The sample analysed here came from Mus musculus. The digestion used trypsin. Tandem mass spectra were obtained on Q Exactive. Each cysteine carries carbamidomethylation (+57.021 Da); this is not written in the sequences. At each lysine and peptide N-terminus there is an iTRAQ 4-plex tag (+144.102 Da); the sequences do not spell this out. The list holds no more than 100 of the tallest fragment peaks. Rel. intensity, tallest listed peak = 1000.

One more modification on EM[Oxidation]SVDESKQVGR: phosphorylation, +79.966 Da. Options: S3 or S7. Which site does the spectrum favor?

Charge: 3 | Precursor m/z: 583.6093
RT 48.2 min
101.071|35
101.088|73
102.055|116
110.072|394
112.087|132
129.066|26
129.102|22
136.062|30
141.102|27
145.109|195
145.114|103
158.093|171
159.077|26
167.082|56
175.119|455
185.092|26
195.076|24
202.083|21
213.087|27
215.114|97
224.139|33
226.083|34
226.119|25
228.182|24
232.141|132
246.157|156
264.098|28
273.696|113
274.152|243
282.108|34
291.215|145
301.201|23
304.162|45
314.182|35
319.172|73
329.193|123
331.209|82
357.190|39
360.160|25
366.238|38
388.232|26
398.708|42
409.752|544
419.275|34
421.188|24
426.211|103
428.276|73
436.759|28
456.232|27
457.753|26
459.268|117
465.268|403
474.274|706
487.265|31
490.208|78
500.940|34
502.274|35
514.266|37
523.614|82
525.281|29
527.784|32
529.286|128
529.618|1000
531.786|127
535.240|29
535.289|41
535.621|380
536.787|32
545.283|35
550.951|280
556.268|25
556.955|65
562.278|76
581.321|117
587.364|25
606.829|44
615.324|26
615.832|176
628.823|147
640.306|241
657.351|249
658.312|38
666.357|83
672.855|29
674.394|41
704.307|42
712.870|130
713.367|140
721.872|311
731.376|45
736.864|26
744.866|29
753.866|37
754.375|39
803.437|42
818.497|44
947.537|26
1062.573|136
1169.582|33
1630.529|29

y6++ at 409.752, y7++ at 474.274 and y8+ at 1062.573 can be matched with the modification on S3, but not with it on S7. EM[Oxidation]S[Phospho]VDESKQVGR, modified at S3.

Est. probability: 0.99
Labelled peaks:
m/z 175.119: y1+ +R
m/z 232.141: y2+ +G
m/z 331.209: y3+ +V
m/z 459.268: y4+ +Q
m/z 366.238: y5++ +K
m/z 818.497: y6+ +S
m/z 409.752: y6++
m/z 947.537: y7+ +E
m/z 474.274: y7++
m/z 1062.573: y8+ +D
m/z 531.786: y8++
m/z 581.321: y9++ +V
m/z 274.152: b1+ +E
m/z 421.188: b2+ +M[Oxidation]
m/z 158.093: y1-NH3+
m/z 215.114: y2-NH3+
m/z 314.182: y3-NH3+
m/z 465.268: y7-H2O++
m/z 615.832: y10-H3PO4++
m/z 357.190: b2-CH4SO+
m/z 490.208: b3-H3PO4+
m/z 704.307: b5-H3PO4+
m/z 246.157: a1+
m/z 550.951: precursor-H3PO4+++
m/z 562.278: precursor-CH4SO+++
m/z 587.364: internal-SKQV
m/z 101.071: immonium Q
m/z 102.055: immonium E
m/z 112.087: immonium R-NH3
m/z 145.109: whole tag